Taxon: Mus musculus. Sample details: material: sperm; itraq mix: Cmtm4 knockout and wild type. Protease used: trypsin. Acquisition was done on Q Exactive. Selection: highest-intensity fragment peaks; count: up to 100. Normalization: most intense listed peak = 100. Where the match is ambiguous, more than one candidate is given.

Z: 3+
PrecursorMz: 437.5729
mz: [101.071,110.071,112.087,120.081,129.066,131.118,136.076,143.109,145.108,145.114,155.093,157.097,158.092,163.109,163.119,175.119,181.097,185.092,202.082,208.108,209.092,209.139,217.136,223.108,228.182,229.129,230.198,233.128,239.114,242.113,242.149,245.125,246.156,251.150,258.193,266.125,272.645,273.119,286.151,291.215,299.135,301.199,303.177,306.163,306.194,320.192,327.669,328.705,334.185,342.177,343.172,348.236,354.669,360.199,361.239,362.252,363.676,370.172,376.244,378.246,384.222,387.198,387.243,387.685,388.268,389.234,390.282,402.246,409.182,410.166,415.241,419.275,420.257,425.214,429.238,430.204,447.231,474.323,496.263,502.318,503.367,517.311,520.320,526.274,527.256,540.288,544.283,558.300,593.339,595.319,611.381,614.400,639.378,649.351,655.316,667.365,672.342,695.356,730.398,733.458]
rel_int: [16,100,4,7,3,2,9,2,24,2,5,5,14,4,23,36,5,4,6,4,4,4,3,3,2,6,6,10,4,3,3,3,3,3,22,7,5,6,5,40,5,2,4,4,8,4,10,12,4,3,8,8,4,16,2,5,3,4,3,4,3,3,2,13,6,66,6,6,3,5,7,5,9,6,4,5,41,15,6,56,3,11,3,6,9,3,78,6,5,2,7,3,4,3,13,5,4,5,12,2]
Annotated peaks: 110.071 immonium H | 544.283 y6 | 389.234 b2 | 502.318 b3 | 447.231 y5 | 175.119 y1 | 145.108 whole tag | 258.193 b1 | 101.071 immonium Q | 360.199 y4 | 474.323 a3 | 158.092 y1-NH3 | 655.316 y7-NH3 | 327.669 y7-H2O++ | 527.256 y6-NH3 | 343.172 y4-NH3 | 611.381 a4 | 266.125 internal HQ | 202.082 internal SGG | 496.263 b8-NH3++ | 230.198 a1 | 229.129 y2-NH3 | 273.119 internal SGGA | 526.274 y6-H2O | 272.645 y6++ | 286.151 y3-NH3 | 430.204 y5-NH3 | 157.097 internal PS-CO | 299.135 internal PSGG | 303.177 y3 | 639.378 b4 | 320.192 b4++ | 370.172 internal QPSG | 112.087 immonium R-NH3 | 185.092 internal PS | 672.342 y7 | 384.222 b5++ | 246.156 y2 | 251.150 internal IH | 242.113 internal PSG | 129.066 internal GA | 361.239 a2
Peptide call: [+144.1021]-IMIHQPSGGAR (confidence 99%)
Chemical formula: C53[13C]3H95N18[15N]O15S
Theoretical neutral mass: 1309.7047 Da
Precursor mass error: -5.9 ppm
Backbone bonds with an ion: 10 of 10
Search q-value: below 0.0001
Protein match: ATP-dependent Clp protease proteolytic subunit, mitochondrial (Clpp, O88696)
Location: 171-181
Species: Mus musculus
Stretches of unproven order: none